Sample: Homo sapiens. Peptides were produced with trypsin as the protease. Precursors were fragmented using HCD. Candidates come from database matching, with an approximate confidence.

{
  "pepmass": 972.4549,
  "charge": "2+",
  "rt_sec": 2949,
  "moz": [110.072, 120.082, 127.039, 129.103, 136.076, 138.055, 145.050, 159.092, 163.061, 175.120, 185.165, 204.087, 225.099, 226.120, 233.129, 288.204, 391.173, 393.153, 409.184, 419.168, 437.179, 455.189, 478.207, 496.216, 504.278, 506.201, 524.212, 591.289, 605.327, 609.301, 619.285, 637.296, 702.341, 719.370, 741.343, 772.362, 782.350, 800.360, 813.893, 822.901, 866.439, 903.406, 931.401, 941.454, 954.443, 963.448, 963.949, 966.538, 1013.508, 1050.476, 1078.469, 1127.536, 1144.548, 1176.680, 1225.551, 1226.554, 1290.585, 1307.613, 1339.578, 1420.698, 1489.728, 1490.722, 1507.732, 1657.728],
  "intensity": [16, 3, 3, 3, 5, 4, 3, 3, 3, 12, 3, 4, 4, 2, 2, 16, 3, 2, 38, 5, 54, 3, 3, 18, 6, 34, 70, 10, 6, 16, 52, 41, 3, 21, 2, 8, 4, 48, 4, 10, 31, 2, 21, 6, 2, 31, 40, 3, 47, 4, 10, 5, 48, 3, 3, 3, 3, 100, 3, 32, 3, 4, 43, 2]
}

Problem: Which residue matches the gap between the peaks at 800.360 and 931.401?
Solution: With a residue mass of 131.040, methionine (M) matches the gap of 131.041.

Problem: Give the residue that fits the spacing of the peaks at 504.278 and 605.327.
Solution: For a gap of 101.049, the match is threonine (T), with residue mass 101.048.

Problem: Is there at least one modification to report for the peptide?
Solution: Yes, the peptide is modified: cyclisation to pyroglutamate on the N-terminus.

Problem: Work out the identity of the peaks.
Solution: y(1) +R 175.120, y(2) +L 288.204, y(4) +SE 504.278, y(5) +T 605.327, y(6) +N 719.370, y(7) +F 866.439, y(8) +F 1013.508, y(9) +M 1144.548, y(10) +Y 1307.613, y(11) +I 1420.698, y(12) +S 1507.732, y(13)²⁺ +H 822.901, b(4) 437.179, b(5) +S 524.212, b(6) +I 637.296, b(7) +Y 800.360, b(8) +M 931.401, b(9) +F 1078.469, b(11) +FN 1339.578, y(6)-NH3 702.341, y(10)-NH3 1290.585, y(12)-H2O 1489.728, y(13)-H2O²⁺ 813.893, b(4)-H2O 419.168, b(5)-H2O 506.201, b(6)-H2O 619.285, b(7)-H2O 782.350, a(4) 409.184, a(5) 496.216, a(6) 609.301, a(7) 772.362, a(8) 903.406, a(9) 1050.476, parent-H2O²⁺ 963.448, parent-NH3²⁺ 963.949, int(HS) 225.099, imm H 110.072, imm F 120.082, imm Y 136.076, y(12)-H2O iso1 1490.722

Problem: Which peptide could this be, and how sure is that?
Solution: {"[Gln->pyro-Glu]-QSTHSIYMFFNTSELR": 0.99}

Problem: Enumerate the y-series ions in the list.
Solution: y1, y2, y4, y5, y6, y7, y8, y9, y10, y11, y12 and y13.

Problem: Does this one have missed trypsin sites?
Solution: No.

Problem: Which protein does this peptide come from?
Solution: Transforming growth factor beta-1 proprotein (TGFB1, P01137), residues 126 to 141.

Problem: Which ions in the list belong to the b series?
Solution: b4, b5, b6, b7, b8, b9 and b11.